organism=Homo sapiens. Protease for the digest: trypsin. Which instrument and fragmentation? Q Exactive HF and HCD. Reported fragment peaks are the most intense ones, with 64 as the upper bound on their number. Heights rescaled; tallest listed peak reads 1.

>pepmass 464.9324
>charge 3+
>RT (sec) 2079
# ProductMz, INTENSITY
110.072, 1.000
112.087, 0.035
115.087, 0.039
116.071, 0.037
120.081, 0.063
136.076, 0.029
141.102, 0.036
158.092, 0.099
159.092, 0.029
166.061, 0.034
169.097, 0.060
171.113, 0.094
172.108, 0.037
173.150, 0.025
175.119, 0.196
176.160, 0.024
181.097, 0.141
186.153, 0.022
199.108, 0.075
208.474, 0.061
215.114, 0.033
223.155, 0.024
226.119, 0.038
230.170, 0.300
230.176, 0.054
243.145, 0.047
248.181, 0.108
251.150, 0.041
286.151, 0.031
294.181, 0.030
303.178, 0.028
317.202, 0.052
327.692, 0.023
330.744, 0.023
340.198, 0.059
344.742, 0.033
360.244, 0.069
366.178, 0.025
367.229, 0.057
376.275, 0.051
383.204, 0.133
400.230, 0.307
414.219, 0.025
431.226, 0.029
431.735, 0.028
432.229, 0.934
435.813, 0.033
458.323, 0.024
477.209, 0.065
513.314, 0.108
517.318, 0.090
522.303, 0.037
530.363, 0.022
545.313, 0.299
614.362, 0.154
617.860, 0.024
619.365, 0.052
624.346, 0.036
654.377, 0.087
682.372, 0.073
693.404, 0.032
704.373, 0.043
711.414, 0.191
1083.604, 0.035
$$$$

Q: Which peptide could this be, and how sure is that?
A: [TMT6plex]-SDLHPTLPAGR
Reliability: secure, 99%

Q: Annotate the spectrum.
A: [(175.119, "y1"), (303.178, "y3"), (400.230, "y4"), (513.314, "y5"), (614.362, "y6"), (711.414, "y7"), (317.202, "b1"), (432.229, "b2"), (545.313, "b3"), (682.372, "b4"), (158.092, "y1-NH3"), (215.114, "y2-NH3"), (286.151, "y3-NH3"), (383.204, "y4-NH3"), (693.404, "y7-H2O"), (414.219, "b2-H2O"), (431.735, "b6-H2O++"), (517.318, "a3"), (654.377, "a4"), (141.102, "internal PA-CO"), (169.097, "internal PA"), (171.113, "internal PT-CO"), (181.097, "internal PT-H2O"), (199.108, "internal PT"), (223.155, "internal LH-CO"), (226.119, "internal PAG"), (251.150, "internal LH"), (366.178, "internal DLH"), (110.072, "imm H"), (112.087, "imm R-NH3"), (230.170, "intact tag")]